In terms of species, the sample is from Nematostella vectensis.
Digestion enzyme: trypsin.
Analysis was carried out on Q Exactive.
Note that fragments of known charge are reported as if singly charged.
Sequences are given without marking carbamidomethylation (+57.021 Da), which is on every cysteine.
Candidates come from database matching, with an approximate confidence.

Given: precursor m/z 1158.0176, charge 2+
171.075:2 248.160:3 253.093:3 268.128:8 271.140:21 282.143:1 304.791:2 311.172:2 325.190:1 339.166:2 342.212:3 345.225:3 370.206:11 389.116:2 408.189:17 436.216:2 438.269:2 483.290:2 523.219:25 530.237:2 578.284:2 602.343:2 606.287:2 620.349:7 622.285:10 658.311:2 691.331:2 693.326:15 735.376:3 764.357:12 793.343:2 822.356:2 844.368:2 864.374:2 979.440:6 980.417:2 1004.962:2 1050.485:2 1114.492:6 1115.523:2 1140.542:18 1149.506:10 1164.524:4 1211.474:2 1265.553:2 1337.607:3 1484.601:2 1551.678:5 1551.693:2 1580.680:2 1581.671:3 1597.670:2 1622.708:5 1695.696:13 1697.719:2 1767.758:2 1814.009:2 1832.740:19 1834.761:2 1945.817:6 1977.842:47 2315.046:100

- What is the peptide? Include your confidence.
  {"AAQVLHDEDANCNLAAVDCTK": "confident, 99%"}

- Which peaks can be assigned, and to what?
  523.219 = y4; 271.140 = b3; 1832.740 = y16; 408.189 = y3; 693.326 = y6; 1695.696 = y15; 764.357 = y7; 370.206 = b4; 1149.506 = parent-NH3²⁺; 622.285 = y5; 620.349 = b6; 979.440 = b9; 1945.817 = y17; 1622.708 = b15; 1164.524 = b11; 253.093 = int. HD; 735.376 = b7; 248.160 = y2; 1581.671 = y14 13C; 342.212 = a4; 1551.693 = b14; 1265.553 = y11; 1050.485 = b10; 1580.680 = y14; 602.343 = b6-H2O; 483.290 = b5